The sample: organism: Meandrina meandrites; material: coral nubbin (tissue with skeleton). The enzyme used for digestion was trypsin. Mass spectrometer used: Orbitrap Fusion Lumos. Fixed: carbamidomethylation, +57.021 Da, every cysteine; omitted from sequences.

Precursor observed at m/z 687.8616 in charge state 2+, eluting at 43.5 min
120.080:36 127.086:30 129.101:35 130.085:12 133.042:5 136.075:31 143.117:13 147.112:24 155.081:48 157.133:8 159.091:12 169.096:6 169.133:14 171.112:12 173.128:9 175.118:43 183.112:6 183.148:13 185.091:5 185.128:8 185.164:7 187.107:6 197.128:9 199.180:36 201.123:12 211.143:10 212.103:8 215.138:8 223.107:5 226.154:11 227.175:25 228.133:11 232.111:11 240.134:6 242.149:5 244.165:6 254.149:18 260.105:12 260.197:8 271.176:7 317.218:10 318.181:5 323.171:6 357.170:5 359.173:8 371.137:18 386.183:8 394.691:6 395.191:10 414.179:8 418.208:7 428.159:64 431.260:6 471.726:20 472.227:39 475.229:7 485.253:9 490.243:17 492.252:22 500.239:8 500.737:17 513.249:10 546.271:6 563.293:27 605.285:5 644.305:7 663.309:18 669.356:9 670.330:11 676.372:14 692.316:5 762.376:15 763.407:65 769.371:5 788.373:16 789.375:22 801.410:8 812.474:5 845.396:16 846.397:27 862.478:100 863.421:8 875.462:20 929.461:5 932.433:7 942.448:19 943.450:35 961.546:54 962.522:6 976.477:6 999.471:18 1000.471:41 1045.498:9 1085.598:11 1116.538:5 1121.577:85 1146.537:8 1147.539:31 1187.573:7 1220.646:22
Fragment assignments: 127.086 is a2+, 133.042 is imm(C(cam)), 136.075 is imm(Y), 155.081 is b2+, 175.118 is y1+, 226.154 is a3+, 242.149 is int IAG, 254.149 is b3+, 359.173 is int VCV, 386.183 is a4+, 414.179 is b4+, 418.208 is y3-NH3+, 475.229 is y4-NH3+, 485.253 is a5+, 492.252 is y4+, 513.249 is b5+, 546.271 is y5-NH3+, 563.293 is y5+, 676.372 is y6+, 763.407 is y7+, 862.478 is y8+, 961.546 is y9+, 1121.577 is y10+, 1220.646 is y11+
Likeliest peptide: GPVCVVSIAGPYR (0.99)
Precursor error: -2.8 ppm
Intensity explained: 38%
Bond coverage: 9 of 12
Likely co-fragmented peptide: LLFGPGPSNPSMR (2+), giving 227.175 is b2+, 490.243 is y4+, 788.373 is y7+, 845.396 is y8+, 942.448 is y9+, 999.471 is y10+, 1146.537 is y11+